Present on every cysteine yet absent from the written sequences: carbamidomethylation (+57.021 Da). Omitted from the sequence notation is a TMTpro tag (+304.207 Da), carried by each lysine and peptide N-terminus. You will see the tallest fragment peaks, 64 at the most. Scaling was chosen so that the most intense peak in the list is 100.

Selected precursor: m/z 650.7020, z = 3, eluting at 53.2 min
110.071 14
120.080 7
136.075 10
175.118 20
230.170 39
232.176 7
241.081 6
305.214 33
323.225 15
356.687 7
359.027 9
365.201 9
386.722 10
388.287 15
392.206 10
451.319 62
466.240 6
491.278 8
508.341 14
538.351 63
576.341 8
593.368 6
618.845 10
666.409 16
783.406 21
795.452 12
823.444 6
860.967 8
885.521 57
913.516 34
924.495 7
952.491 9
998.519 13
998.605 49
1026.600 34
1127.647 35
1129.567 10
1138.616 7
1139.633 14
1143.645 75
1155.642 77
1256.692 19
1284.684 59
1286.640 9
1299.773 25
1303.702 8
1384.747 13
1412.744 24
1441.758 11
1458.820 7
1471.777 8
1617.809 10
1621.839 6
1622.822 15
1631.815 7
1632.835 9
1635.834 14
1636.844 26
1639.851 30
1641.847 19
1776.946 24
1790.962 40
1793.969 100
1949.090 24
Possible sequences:
1. RDH(ox)ALLEEQSK (high)
Mods: oxidation on H3
Elemental formula: C71[13C]14H142N20[15N]4O27
Calculated mass: 1949.0827 Da
Error: +0.7 ppm
Intensity explained: 49%
Bonds covered: 8 of 10
Protein: Alpha-actinin-4 (Actn4, P57780)
Position in protein: 634-644
Taxon: Mus musculus
Neutral mass: 1949.084 Da
Fragment matches: 110.071 -> imm(H), 305.214 -> tag ion, 356.687 -> b3-NH3++, 365.201 -> b3++, 392.206 -> b4-NH3++, 451.319 -> y1, 538.351 -> y2, 576.341 -> b2, 666.409 -> y3, 783.406 -> b4-NH3, 795.452 -> y4, 885.521 -> a5, 913.516 -> b5, 924.495 -> y5, 998.605 -> a6, 1026.600 -> b6, 1127.647 -> a7, 1138.616 -> b7-NH3, 1155.642 -> b7, 1256.692 -> a8, 1284.684 -> b8, 1384.747 -> a9, 1412.744 -> b9, 1471.777 -> y10-H2O

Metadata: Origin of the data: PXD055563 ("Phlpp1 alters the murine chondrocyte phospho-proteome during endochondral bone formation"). The sample was sourced from Mus musculus. The sample: material: chondrocytes; extract: total protein (unenriched); fraction: 09. The digest was prepared with trypsin. The peptides were measured on Orbitrap Fusion Lumos.